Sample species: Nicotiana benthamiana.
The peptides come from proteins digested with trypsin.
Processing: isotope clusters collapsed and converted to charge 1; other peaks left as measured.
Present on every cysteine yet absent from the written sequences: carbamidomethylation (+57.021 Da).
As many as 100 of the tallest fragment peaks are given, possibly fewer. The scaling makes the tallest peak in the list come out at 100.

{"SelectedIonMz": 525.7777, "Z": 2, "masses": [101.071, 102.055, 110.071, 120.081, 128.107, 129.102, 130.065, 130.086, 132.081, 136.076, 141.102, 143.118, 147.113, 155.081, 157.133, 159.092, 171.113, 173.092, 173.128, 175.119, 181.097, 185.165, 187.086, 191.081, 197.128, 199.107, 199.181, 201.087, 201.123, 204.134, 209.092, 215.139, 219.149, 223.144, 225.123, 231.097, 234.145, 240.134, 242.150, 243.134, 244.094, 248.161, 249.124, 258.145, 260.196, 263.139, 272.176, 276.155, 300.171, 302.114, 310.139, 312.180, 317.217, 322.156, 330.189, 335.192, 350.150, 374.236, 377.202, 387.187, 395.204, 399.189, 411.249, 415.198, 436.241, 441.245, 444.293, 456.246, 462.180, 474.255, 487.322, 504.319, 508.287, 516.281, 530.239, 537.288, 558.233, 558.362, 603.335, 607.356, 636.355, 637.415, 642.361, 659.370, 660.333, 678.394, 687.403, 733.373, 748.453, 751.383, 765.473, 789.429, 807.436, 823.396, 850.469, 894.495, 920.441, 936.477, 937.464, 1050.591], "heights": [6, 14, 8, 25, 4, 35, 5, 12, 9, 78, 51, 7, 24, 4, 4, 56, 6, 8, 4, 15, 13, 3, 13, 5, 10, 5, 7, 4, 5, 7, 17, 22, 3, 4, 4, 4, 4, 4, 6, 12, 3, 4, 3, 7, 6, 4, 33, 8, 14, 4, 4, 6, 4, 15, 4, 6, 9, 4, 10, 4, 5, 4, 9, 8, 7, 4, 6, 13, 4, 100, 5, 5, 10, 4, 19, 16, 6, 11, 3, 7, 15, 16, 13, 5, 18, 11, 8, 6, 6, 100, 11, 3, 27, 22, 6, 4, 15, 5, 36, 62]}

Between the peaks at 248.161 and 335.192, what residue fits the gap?
With a residue mass of 87.032, serine (S) matches the gap of 87.031.

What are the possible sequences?
LWDVTTSTK, probability 99%

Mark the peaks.
129.102 y1-H2O | 130.086 y1-NH3 | 147.113 y1 | 159.092 W immonium | 248.161 y2 | 272.176 a2 | 300.171 b2 | 335.192 y3 | 415.198 b3 | 436.241 y4 | 537.288 y5 | 636.355 y6 | 733.373 y7-H2O | 751.383 y7 | 920.441 y8-NH3 | 937.464 y8

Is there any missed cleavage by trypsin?
None were missed.

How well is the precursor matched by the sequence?
Calculation gives m/z 525.7769, hence an error of +1.4 ppm.